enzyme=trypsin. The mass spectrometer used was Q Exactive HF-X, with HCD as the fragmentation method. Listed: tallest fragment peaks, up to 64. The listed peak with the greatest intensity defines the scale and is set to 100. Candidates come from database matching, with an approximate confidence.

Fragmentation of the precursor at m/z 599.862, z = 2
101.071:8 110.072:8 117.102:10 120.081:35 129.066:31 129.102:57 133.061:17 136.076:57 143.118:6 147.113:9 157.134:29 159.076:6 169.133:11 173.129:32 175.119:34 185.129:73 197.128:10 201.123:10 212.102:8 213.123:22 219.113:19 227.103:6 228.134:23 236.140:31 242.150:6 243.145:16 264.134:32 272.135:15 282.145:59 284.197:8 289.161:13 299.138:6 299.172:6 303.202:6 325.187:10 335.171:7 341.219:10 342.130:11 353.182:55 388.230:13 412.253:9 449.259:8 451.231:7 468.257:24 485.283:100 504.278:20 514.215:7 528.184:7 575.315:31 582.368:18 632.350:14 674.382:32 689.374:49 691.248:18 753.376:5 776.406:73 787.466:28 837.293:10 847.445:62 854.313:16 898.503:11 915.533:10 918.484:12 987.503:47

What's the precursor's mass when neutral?
Take the m/z, subtract 1.00728, multiply what remains by 2, and you get 1197.709 Da.

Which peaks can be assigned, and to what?
y1 147.113 | y3 303.202 | y6 504.278 | y7 575.315 | y8 674.382 | y9 787.466 | y10 915.533 | b2 185.129 | b3 284.197 | b4 412.253 | y1-H2O 129.102 | y10-NH3 898.503 | y10-H2O^2 449.259 | a2 157.134 | imm. Q 101.071

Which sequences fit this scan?
LAVQLVAGGSGVK
Confidence: high
Other possibilities: -